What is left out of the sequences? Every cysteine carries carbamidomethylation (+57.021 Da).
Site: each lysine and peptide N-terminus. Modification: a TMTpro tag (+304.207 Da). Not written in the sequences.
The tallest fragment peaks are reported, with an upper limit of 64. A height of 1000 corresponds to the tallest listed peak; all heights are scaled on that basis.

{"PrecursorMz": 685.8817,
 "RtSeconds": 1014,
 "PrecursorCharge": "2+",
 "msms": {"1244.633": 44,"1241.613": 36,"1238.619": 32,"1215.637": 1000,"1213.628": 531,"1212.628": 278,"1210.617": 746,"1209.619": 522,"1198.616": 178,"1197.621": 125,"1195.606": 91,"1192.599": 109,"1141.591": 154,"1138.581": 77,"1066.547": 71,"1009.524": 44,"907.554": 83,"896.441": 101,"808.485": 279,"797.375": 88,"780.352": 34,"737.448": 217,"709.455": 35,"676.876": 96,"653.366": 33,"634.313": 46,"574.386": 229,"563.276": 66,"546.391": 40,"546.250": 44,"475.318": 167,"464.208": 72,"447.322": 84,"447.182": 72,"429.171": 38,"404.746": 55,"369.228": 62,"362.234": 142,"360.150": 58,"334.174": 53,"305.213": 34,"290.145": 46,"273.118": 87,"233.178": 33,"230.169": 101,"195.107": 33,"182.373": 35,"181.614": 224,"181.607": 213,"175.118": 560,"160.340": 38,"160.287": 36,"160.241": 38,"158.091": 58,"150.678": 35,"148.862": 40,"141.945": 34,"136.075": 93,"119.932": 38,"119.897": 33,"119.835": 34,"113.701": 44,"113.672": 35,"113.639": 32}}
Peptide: GIVYAVSSDR (near certain, 99%)
Precursor mass error: -2.7 ppm
Source protein: Neuronal migration protein doublecortin (DCX, O43602)
Location: 67-76
Taxon: Homo sapiens
Precursor neutral mass: 1369.749 Da
Identified fragments: y1 (175.118), y2 (290.145), y4 (464.208), y5 (563.276), y6 (634.313), y7 (797.375), y8 (896.441), y9 (1009.524), b1 (362.234), b2 (475.318), b3 (574.386), b4 (737.448), b5 (808.485), b6 (907.554), y1-NH3 (158.091), y2-NH3 (273.118), y3-NH3 (360.150), y4-NH3 (447.182), y5-NH3 (546.250), y7-NH3 (780.352), a2 (447.322), a3 (546.391), a4 (709.455), parent-H2O++ (676.876), int. VYA (334.174), imm(Y) (136.075), whole tag (305.213)

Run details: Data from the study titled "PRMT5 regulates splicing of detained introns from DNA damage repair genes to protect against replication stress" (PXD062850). Material from Homo sapiens was analysed. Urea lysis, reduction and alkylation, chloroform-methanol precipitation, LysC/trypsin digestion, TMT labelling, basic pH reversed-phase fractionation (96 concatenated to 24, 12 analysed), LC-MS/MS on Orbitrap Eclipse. Experimental condition: material: Merkel cell carcinoma cells. The digesting enzyme was trypsin. Acquired on Orbitrap Eclipse with HCD.